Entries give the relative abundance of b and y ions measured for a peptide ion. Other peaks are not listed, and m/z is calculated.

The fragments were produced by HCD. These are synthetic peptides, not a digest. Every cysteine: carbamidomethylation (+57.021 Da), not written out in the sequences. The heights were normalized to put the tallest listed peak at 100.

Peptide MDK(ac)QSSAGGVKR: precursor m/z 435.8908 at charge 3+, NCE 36
175.119,48 y1+
201.645,2 y3++
230.156,9 y4++
247.075,7 b2+
258.666,28 y5++
273.123,3 b4++
294.185,16 y6++
303.214,18 y2+
337.701,8 y7++
381.217,8 y8++
402.282,6 y3+
417.180,27 b3+
424.184,3 b8++
445.246,3 y9++
459.304,22 y4+
516.325,100 y5+
530.299,4 y10++
545.239,7 b4+
587.362,54 y6+
587.812,3 y11++
632.271,1 b5+
674.394,37 y7+
761.426,67 y8+
889.485,30 y9+

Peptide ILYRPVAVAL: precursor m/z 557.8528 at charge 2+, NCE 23
132.102,20 y1+
203.139,56 y2+
227.175,10 b2+
302.207,3 y3+
373.245,2 y4+
407.253,10 b7++
456.787,38 b8++
492.305,31 b9++
546.340,4 b4+
569.366,2 y6+
725.467,2 y7+
742.461,6 b6+
813.498,41 b7+
888.530,23 y8+
912.567,100 b8+
983.604,36 b9+
1001.614,4 y9+

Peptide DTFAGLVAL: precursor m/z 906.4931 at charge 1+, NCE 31
203.139,7 y2+
217.082,8 b2+
302.207,5 y3+
364.150,22 b3+
435.187,21 b4+
492.209,84 b5+
605.293,100 b6+
704.361,23 b7+
775.398,5 b8+

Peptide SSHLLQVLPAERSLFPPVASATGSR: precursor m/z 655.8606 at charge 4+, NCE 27
175.119,5 y1+
312.130,3 b3+
319.172,8 y3+
325.167,4 y7++
383.216,5 b7++
420.220,23 y4+
423.227,3 y9++
425.214,6 b4+
439.758,7 b8++
471.754,48 y10++
491.257,15 y5+
538.298,4 b5+
560.314,2 b15+++
578.289,29 y6+
592.665,4 b16+++
625.016,3 b17+++
649.326,49 y7+
666.357,14 b6+
709.891,4 b13++
723.397,2 y14++
748.395,13 y8+
765.425,33 b7+
766.433,31 b14++
823.436,2 y16++
839.967,100 b15++
845.448,26 y9+
871.963,60 y17++
878.509,14 b8+
888.494,4 b16++
986.554,6 b18++

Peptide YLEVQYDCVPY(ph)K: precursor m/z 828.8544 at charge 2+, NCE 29
147.113,4 y1+
277.155,34 b2+
390.142,3 y2+
406.197,34 b3+
487.195,100 y3+
505.266,9 b4+
586.264,6 y4+
633.324,4 b5+
746.294,8 y5+
861.321,14 y6+
1024.385,34 y7+
1071.445,2 b8+
1152.443,6 y8+
1170.514,4 b9+
1251.512,21 y9+
1380.554,15 y10+

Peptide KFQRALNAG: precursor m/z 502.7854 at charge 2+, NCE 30
147.076,16 y2+
261.119,11 y3+
276.171,7 b2+
365.204,2 y7++
372.729,11 b6++
404.229,3 b3+
429.751,42 b7++
438.738,2 y8++
445.241,2 y5+
465.269,35 b8++
560.330,5 b4+
601.342,11 y6+
631.367,7 b5+
729.400,55 y7+
744.452,21 b6+
858.494,13 b7+
876.469,100 y8+

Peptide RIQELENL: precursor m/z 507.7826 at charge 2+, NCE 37
132.102,17 y1+
246.145,8 y2+
264.150,3 b4++
270.192,10 b2+
398.251,26 b3+
527.294,100 b4+
640.378,39 b5+
769.420,52 b6+
883.463,20 b7+

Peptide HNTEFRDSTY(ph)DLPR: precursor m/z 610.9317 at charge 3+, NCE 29
175.119,10 y1+
252.109,34 b2+
272.172,15 y2+
353.157,2 b3+
385.256,43 y3+
393.188,3 b6++
422.684,1 y6++
450.702,11 b7++
482.199,8 b4+
494.218,4 b8++
500.283,3 y4+
544.741,2 b9++
601.764,3 y9++
629.268,1 b5+
675.298,27 y10++
723.770,35 b11++
739.819,6 y11++
743.312,4 y5+
780.312,3 b12++
790.343,60 y12++
844.360,6 y6+
847.365,100 y13++
931.392,9 y7+
1046.419,3 y8+

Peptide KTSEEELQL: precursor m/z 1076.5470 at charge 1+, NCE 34
132.102,2 y1+
230.150,12 b2+
260.160,16 y2+
317.182,8 b3+
373.245,5 y3+
446.225,27 b4+
575.267,45 b5+
704.310,93 b6+
817.394,100 b7+
847.404,1 y7+
945.452,53 b8+

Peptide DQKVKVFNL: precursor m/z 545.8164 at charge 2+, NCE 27
132.102,15 y1+
244.093,81 b2+
246.145,42 y2+
372.188,13 b3+
393.213,18 y3+
423.248,11 b7++
424.274,26 y7++
471.256,37 b4+
488.303,92 y8++
492.282,6 y4+
599.351,11 b5+
620.377,46 y5+
698.420,19 b6+
719.445,76 y6+
845.488,38 b7+
847.540,100 y7+
959.531,11 b8+

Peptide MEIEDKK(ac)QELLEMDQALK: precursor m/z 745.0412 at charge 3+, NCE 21
261.090,7 b2+
587.276,5 b9++
643.818,6 b10++
700.361,2 b11++
705.360,2 y6+
744.392,100 y12++
764.882,2 b12++
834.403,7 y7+
865.953,2 y14++
930.475,4 y15++
947.487,5 y8+
987.017,11 y16++
1051.538,3 y17++

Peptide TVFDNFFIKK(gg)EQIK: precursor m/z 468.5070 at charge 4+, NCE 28
147.113,15 y1+
201.123,47 b2+
260.197,8 y2+
348.192,3 b3+
388.255,4 y3+
444.269,26 y6++
463.219,4 b4+
500.811,70 y7++
517.298,10 y4+
557.635,24 y12+++
574.345,100 y8++
577.262,15 b5+
647.880,28 y9++
704.901,55 y10++
724.330,4 b6+
759.436,24 y5+
762.414,73 y11++
835.949,7 y12++
887.531,19 y6+
1000.615,6 y7+

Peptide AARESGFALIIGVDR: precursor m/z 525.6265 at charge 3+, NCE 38
175.119,39 y1+
280.164,2 y5++
290.146,4 y2+
299.183,3 b3+
360.177,3 b7++
389.214,9 y3+
395.696,3 b8++
428.225,2 b4+
446.236,100 y4+
452.238,1 b9++
515.257,1 b5+
559.320,95 y5+
572.279,7 b6+
672.404,31 y6+
719.347,22 b7+
785.488,7 y7+
790.384,59 b8+
856.525,1 y8+
903.468,43 b9+
1016.552,8 b10+

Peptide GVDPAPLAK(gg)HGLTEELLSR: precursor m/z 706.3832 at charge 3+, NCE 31
157.097,13 b2+
175.119,3 y1+
262.151,2 y2+
272.124,8 b3+
369.177,3 b4+
375.235,2 y3+
440.214,4 b5+
488.319,2 y4+
577.812,4 y10++
617.362,3 y5+
698.881,5 y11++
734.399,9 y12++
746.404,3 y6+
790.941,7 y13++
839.468,100 y14++
847.452,7 y7+
874.986,18 y15++
923.513,48 y16++
960.536,3 y8+
972.015,2 b18++
981.026,16 y17++
1017.557,11 y9+
1154.616,10 y10+
1396.754,1 y11+
1467.791,1 y12+